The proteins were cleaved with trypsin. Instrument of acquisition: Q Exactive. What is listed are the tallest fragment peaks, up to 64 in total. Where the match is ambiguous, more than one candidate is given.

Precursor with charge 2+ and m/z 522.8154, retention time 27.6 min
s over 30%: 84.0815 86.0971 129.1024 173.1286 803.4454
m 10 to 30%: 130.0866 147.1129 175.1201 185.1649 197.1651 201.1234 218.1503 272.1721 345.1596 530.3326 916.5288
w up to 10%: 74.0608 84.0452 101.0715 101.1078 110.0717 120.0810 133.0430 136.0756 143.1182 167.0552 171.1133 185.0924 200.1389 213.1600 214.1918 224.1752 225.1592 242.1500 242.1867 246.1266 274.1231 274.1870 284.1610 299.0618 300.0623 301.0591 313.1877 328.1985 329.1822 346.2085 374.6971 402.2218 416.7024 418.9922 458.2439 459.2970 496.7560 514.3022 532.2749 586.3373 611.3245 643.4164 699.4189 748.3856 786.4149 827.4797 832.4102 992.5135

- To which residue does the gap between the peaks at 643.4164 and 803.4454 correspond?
  The residue mass of cysteine (C) with carbamidomethylation is 160.0306, which matches the gap of 160.0290.

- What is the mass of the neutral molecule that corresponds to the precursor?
  The expression (m/z − 1.00728) × 2 evaluates to 1043.616 Da.

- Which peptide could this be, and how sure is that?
  KIC[Carbamidomethyl]LALQAK
Confidence: 99%

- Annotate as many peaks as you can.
  147.1129 (y1+), 218.1503 (y2+), 346.2085 (y3+), 459.2970 (y4+), 530.3326 (y5+), 643.4164 (y6+), 803.4454 (y7+), 916.5288 (y8+), 242.1867 (b2+), 402.2218 (b3+), 586.3373 (b5+), 699.4189 (b6+), 827.4797 (b7+), 129.1024 (y1-H2O+), 130.0866 (y1-NH3+), 200.1389 (y2-H2O+), 201.1234 (y2-NH3+), 328.1985 (y3-H2O+), 329.1822 (y3-NH3+), 786.4149 (y7-NH3+), 224.1752 (b2-H2O+), 225.1592 (b2-NH3+), 101.1078 (a1+), 214.1918 (a2+), 514.3022 (precursor-NH3++), 313.1877 (int. ALQ), 345.1596 (int. C[Carbamidomethyl]LA), 458.2439 (int. IC[Carbamidomethyl]LA), 84.0452 (imm Q-NH3), 84.0815 (imm K-NH3), 86.0971 (imm L/I), 101.0715 (imm Q), 133.0430 (imm C(cam))

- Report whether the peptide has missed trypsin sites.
  Yes; the enzyme missed 1, after K1.

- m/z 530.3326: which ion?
  The annotation at m/z 530.3326 is y5+, which stands for the last 5 residues (ALQAK), charge 1+.

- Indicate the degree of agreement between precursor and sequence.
  The theoretical m/z is 522.8153, which gives an error of +0.1 ppm.

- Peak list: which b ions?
  b2, b3, b5, b6 and b7.